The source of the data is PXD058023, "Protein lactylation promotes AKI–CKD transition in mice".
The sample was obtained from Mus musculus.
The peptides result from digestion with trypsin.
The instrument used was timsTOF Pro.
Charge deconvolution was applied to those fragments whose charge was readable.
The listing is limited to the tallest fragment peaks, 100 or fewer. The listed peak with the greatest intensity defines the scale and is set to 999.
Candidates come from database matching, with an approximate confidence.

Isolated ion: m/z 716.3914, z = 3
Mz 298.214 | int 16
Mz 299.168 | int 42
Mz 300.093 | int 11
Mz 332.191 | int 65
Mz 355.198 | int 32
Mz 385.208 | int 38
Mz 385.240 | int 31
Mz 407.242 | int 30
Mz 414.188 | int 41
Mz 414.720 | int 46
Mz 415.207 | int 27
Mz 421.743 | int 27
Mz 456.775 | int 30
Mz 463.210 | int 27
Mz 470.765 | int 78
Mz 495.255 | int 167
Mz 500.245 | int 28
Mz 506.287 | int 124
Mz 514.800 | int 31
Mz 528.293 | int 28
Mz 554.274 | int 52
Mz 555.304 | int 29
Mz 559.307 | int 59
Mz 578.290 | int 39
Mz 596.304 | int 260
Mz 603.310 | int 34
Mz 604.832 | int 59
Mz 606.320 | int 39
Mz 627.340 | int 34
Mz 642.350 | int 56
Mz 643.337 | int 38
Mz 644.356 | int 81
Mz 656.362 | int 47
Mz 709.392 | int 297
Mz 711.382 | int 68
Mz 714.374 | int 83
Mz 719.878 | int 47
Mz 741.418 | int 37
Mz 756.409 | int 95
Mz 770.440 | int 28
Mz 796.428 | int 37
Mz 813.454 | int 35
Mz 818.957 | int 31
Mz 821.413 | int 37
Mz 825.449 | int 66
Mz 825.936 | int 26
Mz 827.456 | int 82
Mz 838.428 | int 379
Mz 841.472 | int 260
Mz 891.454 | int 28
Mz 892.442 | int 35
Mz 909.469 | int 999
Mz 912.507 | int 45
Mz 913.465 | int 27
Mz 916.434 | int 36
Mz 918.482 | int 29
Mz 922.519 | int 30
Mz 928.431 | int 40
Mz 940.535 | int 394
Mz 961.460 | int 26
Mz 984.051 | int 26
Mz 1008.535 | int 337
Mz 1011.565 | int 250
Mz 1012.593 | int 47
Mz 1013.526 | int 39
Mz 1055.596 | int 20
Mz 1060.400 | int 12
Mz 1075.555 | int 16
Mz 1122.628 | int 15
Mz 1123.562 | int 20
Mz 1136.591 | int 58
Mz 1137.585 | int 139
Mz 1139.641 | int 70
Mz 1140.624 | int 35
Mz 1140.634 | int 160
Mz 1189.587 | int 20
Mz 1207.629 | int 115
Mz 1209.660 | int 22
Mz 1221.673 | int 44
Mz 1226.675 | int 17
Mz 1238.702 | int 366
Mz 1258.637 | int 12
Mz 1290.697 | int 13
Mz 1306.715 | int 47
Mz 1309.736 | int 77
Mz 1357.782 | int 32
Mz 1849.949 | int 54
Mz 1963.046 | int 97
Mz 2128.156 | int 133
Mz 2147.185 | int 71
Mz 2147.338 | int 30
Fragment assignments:
mz,ion
332.19,y3
495.26,y4
596.30,y5
709.39,y6
355.20,y6++
838.43,y7
909.47,y8
1008.54,y9
1136.59,y10
1207.63,y11
1306.72,y12
825.45,y14++
1849.95,y16
1963.05,y17
298.21,b3
627.34,b6
841.47,b7
940.54,b8
470.77,b8++
1011.57,b9
506.29,b9++
1139.64,b10
1238.70,b11
1309.74,b12
578.29,y5-H2O
821.41,y7-NH3
891.45,y8-H2O
892.44,y8-NH3
922.52,b8-H2O
1221.67,b11-NH3
711.38,b13-NH3++
Match: ALIEAEK[+86.0368]VAQVAEITYGQK, 0.90
Modified residues: hydroxyisobutyrylation on K7; Molecular formula: C96H159N23O32; Bond coverage: 14 of 18; From protein: Erlin-2 (Erlin2, Q8BFZ9); Residues whose order the peaks leave open: A1-L2, E4-A5, G17-K19